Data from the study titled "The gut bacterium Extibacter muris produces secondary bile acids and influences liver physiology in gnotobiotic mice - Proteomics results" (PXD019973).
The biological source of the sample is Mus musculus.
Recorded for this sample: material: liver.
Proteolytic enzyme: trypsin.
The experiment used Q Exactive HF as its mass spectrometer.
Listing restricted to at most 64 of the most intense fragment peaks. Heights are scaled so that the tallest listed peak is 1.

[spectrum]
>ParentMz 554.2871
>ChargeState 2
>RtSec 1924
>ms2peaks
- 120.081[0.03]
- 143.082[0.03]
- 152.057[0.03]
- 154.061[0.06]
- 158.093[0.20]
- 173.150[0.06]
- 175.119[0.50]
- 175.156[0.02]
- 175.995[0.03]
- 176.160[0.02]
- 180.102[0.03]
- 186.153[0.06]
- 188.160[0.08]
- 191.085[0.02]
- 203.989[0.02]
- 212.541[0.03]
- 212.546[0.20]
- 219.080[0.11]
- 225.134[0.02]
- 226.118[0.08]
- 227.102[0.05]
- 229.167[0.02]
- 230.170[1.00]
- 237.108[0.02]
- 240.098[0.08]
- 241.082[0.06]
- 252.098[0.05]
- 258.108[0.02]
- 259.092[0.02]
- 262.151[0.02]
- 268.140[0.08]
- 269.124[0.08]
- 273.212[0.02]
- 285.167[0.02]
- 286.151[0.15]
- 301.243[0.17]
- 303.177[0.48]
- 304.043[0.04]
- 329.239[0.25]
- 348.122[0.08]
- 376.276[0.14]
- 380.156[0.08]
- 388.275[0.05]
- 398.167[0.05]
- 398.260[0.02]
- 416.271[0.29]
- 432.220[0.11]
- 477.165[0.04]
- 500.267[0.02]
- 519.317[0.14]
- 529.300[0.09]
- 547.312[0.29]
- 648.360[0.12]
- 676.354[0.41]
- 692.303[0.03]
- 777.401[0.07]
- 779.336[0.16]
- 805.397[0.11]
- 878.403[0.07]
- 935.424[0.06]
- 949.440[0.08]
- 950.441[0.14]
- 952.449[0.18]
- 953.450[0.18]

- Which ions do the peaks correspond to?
  y1 175.119; y2 303.177; y3 432.220; y5 692.303; y6 779.336; b1 329.239; b2 416.271; b3 547.312; b4 676.354; b5 805.397; y1-17 158.093; y2-18 285.167; y2-17 286.151; b2-18 398.260; b3-18 529.300; a1 301.243; a2 388.275; a3 519.317; a4 648.360; a5 777.401; internal-SM-28 191.085; internal-SM 219.080; internal-EQ-18 240.098; internal-EE-18 241.082; internal-EQ 258.108; internal-EE 259.092; internal-SME 348.122; internal-SMEE 477.165; intact tag 230.170

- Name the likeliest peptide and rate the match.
  [+229.1629]-VSMEEQR (very high)

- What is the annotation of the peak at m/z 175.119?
  The ion y1 accounts for m/z 175.119: the last residue (R), charge 1+.

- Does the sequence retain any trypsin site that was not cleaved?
  None.

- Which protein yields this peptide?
  26S proteasome non-ATPase regulatory subunit 4 (Psmd4, O35226), residues 222 to 228.

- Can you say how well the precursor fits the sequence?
  Expected m/z 554.2869; deviation +0.3 ppm.